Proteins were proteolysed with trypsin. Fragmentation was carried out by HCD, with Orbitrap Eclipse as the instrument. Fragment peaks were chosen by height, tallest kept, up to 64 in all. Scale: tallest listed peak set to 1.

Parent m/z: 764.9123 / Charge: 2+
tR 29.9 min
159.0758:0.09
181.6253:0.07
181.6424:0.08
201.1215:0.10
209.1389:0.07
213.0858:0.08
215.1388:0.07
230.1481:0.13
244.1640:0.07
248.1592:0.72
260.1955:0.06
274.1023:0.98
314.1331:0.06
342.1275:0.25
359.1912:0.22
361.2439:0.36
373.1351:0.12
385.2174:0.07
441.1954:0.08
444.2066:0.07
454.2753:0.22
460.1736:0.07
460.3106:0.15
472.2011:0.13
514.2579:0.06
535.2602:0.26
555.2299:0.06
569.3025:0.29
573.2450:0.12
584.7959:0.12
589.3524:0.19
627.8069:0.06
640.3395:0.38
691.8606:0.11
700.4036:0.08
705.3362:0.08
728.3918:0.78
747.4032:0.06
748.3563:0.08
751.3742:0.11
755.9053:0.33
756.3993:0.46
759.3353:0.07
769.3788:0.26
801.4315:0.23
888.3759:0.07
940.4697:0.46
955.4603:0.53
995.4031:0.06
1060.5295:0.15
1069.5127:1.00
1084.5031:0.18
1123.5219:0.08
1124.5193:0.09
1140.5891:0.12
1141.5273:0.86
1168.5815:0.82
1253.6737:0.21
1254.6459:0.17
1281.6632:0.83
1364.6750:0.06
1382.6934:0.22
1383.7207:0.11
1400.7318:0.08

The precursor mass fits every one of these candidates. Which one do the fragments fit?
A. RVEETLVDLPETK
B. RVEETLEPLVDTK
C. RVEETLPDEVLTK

Choice C (RVEETLPDEVLTK).

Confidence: 99%
Ions assigned:
- 213.0858: int. PD
- 215.1388: int. TL
- 230.1481: y2-H2O
- 248.1592: y2
- 342.1275: int. PDE
- 361.2439: y3
- 385.2174: b3
- 441.1954: int. PDEV
- 460.3106: y4
- 514.2579: b4
- 535.2602: b9²⁺
- 584.7959: b10²⁺
- 589.3524: y5
- 691.8606: b12²⁺
- 728.3918: b6
- 755.9053: parent-H2O²⁺
- 756.3993: parent-NH3²⁺
- 801.4315: y7
- 940.4697: b8
- 1069.5127: b9
- 1140.5891: a10
- 1168.5815: b10
- 1253.6737: a11
- 1281.6632: b11